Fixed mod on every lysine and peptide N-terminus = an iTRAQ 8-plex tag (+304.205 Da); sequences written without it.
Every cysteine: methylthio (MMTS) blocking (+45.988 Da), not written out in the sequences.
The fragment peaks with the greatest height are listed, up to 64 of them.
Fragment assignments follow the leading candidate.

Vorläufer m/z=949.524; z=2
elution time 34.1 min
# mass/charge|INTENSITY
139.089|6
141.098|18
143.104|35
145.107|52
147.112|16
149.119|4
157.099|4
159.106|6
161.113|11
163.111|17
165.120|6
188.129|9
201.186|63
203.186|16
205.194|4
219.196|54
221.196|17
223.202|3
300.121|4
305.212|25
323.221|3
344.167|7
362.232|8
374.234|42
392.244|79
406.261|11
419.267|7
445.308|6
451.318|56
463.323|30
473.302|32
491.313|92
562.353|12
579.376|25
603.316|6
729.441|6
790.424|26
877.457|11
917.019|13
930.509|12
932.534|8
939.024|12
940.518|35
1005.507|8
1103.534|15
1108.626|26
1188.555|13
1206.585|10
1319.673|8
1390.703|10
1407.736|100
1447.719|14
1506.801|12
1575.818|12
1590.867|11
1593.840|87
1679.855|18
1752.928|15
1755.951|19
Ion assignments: 451.318 (y1); 579.376 (y2); 1108.626 (y7); 1407.736 (y10); 1506.801 (y11); 392.244 (b1); 491.313 (b2); 790.424 (b5); 877.457 (b6); 1005.507 (b7); 1206.585 (b9); 1319.673 (b10); 1447.719 (b11); 562.353 (y2-NH3); 1390.703 (y10-NH3); 473.302 (b2-H2O); 940.518 (prec-H2O^2); 300.121 (int PSD); 305.212 (intact tag)
Peptide call: SVPSDSQNSIQK (secure)
Modifications: only the fixed ones
Elemental formula: C66[13C]14H136N22[15N]2O28
Bond coverage: 8 of 11
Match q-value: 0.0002
Neutral mass: 1897.033 Da
Residues whose order the peaks leave open: P3-D5, N8-S9

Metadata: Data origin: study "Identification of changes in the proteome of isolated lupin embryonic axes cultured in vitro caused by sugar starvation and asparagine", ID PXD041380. Organisms in this study: Lupinus albus and Lupinus mutabilis. Digestion protease: trypsin. For these measurements the instrument was Q Exactive.